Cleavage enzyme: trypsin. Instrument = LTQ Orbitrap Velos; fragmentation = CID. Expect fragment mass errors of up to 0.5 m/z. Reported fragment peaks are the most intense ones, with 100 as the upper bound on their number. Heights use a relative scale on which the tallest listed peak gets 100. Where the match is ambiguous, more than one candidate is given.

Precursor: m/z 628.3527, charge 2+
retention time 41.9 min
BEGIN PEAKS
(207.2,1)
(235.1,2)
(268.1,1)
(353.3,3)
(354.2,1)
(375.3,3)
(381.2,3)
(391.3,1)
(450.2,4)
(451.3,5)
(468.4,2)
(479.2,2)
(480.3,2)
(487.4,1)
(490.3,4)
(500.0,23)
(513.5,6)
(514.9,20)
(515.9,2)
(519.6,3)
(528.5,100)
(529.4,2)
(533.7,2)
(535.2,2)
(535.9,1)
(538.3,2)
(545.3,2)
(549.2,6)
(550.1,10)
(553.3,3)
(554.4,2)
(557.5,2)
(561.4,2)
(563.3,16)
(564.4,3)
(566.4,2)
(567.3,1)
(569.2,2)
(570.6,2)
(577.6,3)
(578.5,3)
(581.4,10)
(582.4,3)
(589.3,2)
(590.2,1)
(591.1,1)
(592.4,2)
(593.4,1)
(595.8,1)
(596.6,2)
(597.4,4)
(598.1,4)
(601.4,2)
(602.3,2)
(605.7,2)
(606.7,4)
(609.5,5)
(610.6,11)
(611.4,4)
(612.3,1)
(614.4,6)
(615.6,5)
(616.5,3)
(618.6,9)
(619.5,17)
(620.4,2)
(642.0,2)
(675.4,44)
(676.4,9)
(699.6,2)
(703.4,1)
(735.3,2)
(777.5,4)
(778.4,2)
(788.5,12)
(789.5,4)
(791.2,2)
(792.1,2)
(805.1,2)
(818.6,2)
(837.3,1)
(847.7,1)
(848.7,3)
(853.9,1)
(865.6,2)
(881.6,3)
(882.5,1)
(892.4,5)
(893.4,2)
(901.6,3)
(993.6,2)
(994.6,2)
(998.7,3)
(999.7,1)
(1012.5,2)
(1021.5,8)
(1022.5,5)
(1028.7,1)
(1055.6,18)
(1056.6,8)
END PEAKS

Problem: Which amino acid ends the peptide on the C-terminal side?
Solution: R, that is, arginine.

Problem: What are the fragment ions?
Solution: 375.3 [y3], 490.3 [y4], 675.4 [y6], 788.5 [y7], 901.6 [y8], 998.7 [y9], 500.0 [y9++], 1055.6 [y10], 528.5 [y10++], 581.4 [b6], 881.6 [b9], 563.3 [b6-H2O], 619.5 [precursor-H2O++], 564.4 [b6-H2O M+1], 582.4 [b6 M+1], 676.4 [y6 M+1], 789.5 [y7 M+1], 882.5 [b9 M+1], 999.7 [y9 M+1], 1056.6 [y10 M+1]

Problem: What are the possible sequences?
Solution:
#1 TVGPLLGQDSIR (confidence 99%)